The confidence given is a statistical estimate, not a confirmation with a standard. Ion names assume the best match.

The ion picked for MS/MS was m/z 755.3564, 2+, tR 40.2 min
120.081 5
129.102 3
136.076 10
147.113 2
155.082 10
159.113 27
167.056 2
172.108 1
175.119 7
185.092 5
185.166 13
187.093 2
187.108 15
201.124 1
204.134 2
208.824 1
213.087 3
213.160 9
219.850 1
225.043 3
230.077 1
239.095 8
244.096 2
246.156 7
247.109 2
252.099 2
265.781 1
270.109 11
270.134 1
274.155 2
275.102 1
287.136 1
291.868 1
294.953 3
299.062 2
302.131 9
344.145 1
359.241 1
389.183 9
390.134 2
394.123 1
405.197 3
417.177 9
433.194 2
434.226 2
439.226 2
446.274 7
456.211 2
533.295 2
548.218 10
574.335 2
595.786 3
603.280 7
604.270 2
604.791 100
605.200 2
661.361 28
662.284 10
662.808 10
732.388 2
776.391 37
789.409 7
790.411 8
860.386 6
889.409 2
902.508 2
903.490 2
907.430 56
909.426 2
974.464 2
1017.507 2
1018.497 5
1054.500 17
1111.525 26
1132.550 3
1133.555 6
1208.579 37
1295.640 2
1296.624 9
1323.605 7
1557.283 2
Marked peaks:
ion	m/z
y1	175.119
y2	246.156
y3	359.241
y4	446.274
y5	574.335
y6	661.361
y7	776.391
y8	907.430
y9	1054.500
y10	1111.525
y11	1208.579
y11++	604.791
y12	1323.605
b2	187.108
b3	302.131
b5	456.211
b6	603.280
y11-H2O++	595.786
a2	159.113
int(PG)	155.082
int(DP-CO)	185.092
int(SL)	201.124
int(DP)	213.087
int(DPG)	270.109
int(DPGF)	417.177
int(PGFM)	433.194
int(PGFMD)	548.218
imm F	120.081
Putative peptide: SVDPGFMDSQSLAR, high
Molecular formula: C63H100N18O23S
Error: +3.5 ppm
Matched intensity: 71%
Bonds covered: 12 of 13
Protein match: Gamma-2-syntrophin (SNTG2, Q9NY99)
Position in protein: 520-533
Stretches of unproven order: S1-V2

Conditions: The sample was taken from Homo sapiens. Dissociation method: HCD.